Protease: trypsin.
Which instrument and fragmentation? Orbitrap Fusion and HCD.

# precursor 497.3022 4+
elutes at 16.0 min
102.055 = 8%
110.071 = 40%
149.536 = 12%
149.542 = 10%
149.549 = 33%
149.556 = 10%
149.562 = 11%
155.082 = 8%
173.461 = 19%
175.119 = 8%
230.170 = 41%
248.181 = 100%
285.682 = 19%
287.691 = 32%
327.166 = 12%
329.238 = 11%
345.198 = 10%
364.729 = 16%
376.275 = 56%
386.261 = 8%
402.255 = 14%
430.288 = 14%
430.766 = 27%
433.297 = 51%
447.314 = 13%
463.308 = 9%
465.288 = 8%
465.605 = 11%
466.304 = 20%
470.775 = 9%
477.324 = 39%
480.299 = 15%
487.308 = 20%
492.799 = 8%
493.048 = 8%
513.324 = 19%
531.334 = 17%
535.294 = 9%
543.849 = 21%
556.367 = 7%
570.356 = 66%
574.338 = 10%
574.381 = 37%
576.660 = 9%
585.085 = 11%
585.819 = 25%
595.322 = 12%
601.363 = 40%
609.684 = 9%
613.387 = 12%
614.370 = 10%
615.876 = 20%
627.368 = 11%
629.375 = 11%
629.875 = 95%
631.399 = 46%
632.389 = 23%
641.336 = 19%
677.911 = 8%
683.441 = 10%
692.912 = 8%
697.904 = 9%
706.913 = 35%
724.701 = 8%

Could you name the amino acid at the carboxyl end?
Lysine, i.e. K.

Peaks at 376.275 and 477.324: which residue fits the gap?
Gap: 101.049 | Match: threonine (T) | Residue mass: 101.048

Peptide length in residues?
Number of residues: 13.

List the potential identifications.
(tmt)-VTTTPK(tmt)N(deam)GPGPTK(tmt) - 99%

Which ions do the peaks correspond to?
{"155.082": "int(GP)", "230.170": "whole tag", "287.691": "y3++", "329.238": "b1", "364.729": "y5++", "376.275": "y1", "430.288": "b2", "477.324": "y2", "492.799": "prec-H2O++++", "493.048": "prec-NH3++++", "513.324": "b3-H2O", "531.334": "b3", "543.849": "b6++", "556.367": "y3-H2O", "574.381": "y3", "601.363": "b7++", "613.387": "y4-H2O", "614.370": "b4-H2O", "627.368": "int(PK(tmt)N(deam)G)", "629.875": "b8++", "631.399": "y4", "677.911": "y9++", "697.904": "b10-H2O++", "706.913": "b10++"}

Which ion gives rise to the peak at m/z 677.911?
m/z 677.911 represents y9++, namely the last 9 residues (PKNGPGPTK), charge 2+.

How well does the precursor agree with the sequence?
Taking 497.3014 as the calculated m/z, the error equals +1.6 ppm.